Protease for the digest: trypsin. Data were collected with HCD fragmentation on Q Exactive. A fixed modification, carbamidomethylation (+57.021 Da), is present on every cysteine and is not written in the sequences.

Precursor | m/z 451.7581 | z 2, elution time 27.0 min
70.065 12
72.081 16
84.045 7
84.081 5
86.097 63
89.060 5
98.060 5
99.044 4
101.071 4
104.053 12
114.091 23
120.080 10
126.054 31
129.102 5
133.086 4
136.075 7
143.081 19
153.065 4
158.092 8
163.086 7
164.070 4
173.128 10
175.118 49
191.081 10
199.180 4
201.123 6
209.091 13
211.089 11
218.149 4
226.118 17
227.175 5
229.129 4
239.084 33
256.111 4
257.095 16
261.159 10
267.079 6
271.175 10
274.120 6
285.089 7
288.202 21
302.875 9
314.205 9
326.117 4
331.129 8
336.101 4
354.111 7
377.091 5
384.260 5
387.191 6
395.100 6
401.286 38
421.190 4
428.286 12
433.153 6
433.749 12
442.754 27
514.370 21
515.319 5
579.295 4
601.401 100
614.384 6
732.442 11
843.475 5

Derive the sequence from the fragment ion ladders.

The precursor at m/z 451.7581, charge 2+, has a neutral mass of 901.502 Da.

y-ion ladder, read starting at the C-terminus, from H2O plus a proton (19.018):
y1 175.118: +156.100 = R
y2 288.202: +113.084 = L/I
y3 401.286: +113.084 = L/I
y4 514.370: +113.084 = L/I
y5 601.401: +87.031 = S
y6 732.442: +131.041 = M
Taking the last y ion from MH+ leaves 170.07 = Q with the terminal +42.01

The spectrum matches [+42.0106]-QMSLLLR, whose calculated mass is 901.506 Da. The masses do not tell L from I, so that choice is not read from the ladders.

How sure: high
Fragment annotation:
y5	601.401
immonium L/I	86.097
y1	175.118
y3	401.286
p-18(2+)	442.754
y4	514.370
y2	288.202
a1	143.081
immonium M	104.053
y6	732.442
y2-17	271.175
internal SL-28	173.128
internal SLL	314.205
y1-17	158.092
b2-17	285.089
immonium Q-17	84.045
internal SL	201.123
a2	274.120
internal LL	227.175
y3-17	384.260
immonium Q	101.071
internal LL-28	199.180